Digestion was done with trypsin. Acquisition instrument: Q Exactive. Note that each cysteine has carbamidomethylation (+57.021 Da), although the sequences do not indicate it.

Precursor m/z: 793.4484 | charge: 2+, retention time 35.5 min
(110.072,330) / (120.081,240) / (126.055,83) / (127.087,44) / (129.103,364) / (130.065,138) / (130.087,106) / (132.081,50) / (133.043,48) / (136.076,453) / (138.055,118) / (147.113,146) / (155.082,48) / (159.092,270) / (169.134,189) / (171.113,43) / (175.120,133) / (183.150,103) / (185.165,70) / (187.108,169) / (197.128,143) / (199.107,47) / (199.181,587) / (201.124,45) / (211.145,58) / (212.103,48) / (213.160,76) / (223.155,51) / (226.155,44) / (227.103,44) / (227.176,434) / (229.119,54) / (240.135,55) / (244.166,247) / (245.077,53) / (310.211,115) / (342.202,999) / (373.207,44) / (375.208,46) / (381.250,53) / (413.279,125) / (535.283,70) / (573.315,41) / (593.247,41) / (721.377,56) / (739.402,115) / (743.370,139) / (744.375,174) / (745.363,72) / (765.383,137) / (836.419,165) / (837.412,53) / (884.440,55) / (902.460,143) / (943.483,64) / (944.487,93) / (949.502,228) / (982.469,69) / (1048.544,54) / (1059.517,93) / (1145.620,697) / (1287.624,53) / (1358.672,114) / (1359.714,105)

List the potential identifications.
LLDVPVLATEQYPK (prob. 99%)

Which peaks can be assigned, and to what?
y1-H2O 129.10 | y1-NH3 130.09 | imm. Y 136.08 | y1 147.11 | internal-VP-CO 169.13 | internal-VL-CO 185.17 | internal-VP 197.13 | a2 199.18 | internal-LD-CO 201.12 | internal-VL 213.16 | y2-H2O 226.16 | b2 227.18 | internal-LD 229.12 | y2 244.17 | internal-PVL 310.21 | b3 342.20 | internal-PVLA 381.25 | y4 535.28 | y10++ 573.32 | y6 765.38 | y7 836.42 | y8 949.50 | y10 1145.62 | y12 1359.71

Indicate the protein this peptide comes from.
Isochorismatase-like domain-containing protein (M513_09707, A0A085LWU4), residues 48 to 61.

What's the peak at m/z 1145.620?
That peak, m/z 1145.620, is y10: the last 10 residues (PVLATEQYPK), charge 1+.

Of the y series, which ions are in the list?
y1, y2, y4, y6, y7, y8, y10 and y12.

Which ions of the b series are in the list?
b2 and b3.